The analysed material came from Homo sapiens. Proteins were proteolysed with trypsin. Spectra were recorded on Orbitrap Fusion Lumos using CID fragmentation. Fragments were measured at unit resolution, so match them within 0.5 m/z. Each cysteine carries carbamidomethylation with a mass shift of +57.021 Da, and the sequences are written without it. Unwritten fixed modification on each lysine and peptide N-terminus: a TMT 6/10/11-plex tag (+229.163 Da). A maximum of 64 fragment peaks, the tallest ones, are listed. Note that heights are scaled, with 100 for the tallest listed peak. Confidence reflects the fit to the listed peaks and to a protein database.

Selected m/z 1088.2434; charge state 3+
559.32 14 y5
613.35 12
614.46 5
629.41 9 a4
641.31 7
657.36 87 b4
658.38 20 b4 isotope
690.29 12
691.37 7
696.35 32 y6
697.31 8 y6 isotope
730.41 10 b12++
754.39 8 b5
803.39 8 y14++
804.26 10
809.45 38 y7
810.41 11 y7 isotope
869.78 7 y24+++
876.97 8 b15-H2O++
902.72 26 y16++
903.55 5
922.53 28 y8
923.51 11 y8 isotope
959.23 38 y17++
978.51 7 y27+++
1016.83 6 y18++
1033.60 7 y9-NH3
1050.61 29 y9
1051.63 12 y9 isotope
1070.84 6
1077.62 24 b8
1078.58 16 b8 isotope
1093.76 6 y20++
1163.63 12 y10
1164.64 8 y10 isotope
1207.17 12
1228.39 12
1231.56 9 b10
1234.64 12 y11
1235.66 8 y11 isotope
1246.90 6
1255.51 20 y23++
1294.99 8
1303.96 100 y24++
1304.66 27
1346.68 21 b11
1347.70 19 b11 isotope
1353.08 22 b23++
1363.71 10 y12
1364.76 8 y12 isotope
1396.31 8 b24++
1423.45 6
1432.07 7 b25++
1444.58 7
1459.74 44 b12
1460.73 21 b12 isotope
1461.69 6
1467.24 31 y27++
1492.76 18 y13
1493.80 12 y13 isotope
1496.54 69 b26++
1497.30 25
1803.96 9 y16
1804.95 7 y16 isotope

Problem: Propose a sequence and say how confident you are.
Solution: TPTQPPPEPGDLPTIEEALQIIHSAEPR
Confidence: confident
Other contenders: none found